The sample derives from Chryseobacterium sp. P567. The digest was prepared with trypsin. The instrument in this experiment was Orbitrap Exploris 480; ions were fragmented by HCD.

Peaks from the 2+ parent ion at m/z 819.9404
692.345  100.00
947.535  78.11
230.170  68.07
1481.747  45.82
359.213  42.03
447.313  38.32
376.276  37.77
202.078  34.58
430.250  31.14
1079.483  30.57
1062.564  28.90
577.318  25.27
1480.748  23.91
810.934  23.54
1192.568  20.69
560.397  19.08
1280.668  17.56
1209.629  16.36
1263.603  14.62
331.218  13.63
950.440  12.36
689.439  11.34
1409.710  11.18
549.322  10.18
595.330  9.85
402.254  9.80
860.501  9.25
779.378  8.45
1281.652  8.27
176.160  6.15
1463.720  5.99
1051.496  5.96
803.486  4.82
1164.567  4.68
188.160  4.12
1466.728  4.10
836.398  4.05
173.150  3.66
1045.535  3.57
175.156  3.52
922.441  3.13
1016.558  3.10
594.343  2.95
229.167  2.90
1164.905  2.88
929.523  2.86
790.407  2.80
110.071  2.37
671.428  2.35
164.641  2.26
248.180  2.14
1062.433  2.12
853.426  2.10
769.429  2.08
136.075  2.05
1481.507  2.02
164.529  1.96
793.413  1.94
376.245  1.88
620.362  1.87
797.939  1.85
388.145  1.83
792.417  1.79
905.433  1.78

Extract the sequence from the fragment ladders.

Precursor m/z 819.9404, charge 2+, neutral mass 1637.866 Da.

y-ion ladder, read starting at the C-terminus, from H2O plus a proton (19.018):
y1 376.276: +357.258 = K(+229.16)
y2 447.313: +71.037 = A
y3 560.397: +113.084 = L/I
y4 689.439: +129.042 = E
y5 803.486: +114.047 = N
y6 860.501: +57.015 = G
y7 947.535: +87.034 = S
y8 1062.564: +115.029 = possibly D
y9 1209.629: +147.065 = F
y10 1280.668: +71.039 = A
Beyond the last y ion, up to the whole peptide (MH+): 358.21 = E with the terminal +229.16

For the b series, read from the N-terminus and start from a proton (1.007):
b1 359.213: +358.206 = E with the terminal +229.16
b2 430.250: +71.037 = A
b3 577.318: +147.068 = F
b4 692.345: +115.027 = possibly D
b5 779.378: +87.033 = S
b6 836.398: +57.020 = G
b7 950.440: +114.042 = N
b8 1079.483: +129.043 = E
b9 1192.568: +113.085 = L/I
b10 1263.603: +71.035 = A
Mass difference, last b ion to MH+ minus H2O: 357.26 = K(+229.16)

Putting the steps together: [TMT6plex]-EAF[gap 115.027]SGNELAK[TMT6plex]. This is not a full sequence. I and L are not distinguished.

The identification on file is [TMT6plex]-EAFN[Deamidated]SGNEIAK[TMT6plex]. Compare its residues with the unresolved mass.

115.027: N[Deamidated], 115.027 by calculation
Its calculated mass is 1637.867 Da, and the precursor gives 1637.866.

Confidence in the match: very strong, 99%
Fragment assignments: cleaved tag at 230.170; a1 at 331.218; b1 at 359.213; y1 at 376.276; internal-SGNE at 388.145; a2 at 402.254; b2 at 430.250; y2 at 447.313; a3 at 549.322; y3 at 560.397; b3 at 577.318; y4-H2O at 671.428; y4 at 689.439; b4 at 692.345; b5 at 779.378; y5 at 803.486; p-H2O++ at 810.934; b6 at 836.398; y6 at 860.501; a7 at 922.441; y7-H2O at 929.523; y7 at 947.535; b7 at 950.440; y8-NH3 at 1045.535; a8 at 1051.496; y8 at 1062.564; b8 at 1079.483; a9 at 1164.567; b9 at 1192.568; y9 at 1209.629; b10 at 1263.603; y10 at 1280.668